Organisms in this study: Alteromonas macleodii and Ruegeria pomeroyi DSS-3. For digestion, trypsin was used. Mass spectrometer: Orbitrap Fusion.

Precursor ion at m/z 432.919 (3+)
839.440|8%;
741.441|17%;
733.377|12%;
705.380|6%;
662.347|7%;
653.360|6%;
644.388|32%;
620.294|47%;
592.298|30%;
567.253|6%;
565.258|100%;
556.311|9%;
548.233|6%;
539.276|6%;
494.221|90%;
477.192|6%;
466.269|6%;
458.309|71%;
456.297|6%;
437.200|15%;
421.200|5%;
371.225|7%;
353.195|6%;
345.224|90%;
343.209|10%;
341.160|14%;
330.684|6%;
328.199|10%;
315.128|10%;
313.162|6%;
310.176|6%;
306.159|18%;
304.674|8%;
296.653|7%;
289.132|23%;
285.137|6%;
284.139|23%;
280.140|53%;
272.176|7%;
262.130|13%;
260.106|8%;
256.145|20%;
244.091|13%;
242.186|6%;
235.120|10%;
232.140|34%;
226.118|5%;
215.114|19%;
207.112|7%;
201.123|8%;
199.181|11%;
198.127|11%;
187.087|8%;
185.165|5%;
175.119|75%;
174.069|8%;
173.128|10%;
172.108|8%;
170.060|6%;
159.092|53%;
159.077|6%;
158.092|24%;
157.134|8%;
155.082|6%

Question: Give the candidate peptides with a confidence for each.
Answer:
  LKDQAPWIIGR - very high, 99%

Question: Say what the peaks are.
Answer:
mz,ion
158.092,y(1)-NH3
159.092,W immonium
175.119,y(1)
215.114,y(2)-NH3
232.140,y(2)
242.186,b(2)
315.128,int. DQA
328.199,y(3)-NH3
345.224,y(3)
371.225,y(6)^2
458.309,y(4)
556.311,b(5)
644.388,y(5)
653.360,b(6)
741.441,y(6)
839.440,b(7)
Likely also present: AAHPGWIAGMMR [z=3] - b(3) 280.140, y(2) 306.159, y(3) 437.200, y(4) 494.221, y(5) 565.258, b(6) 620.294, b(7) 733.377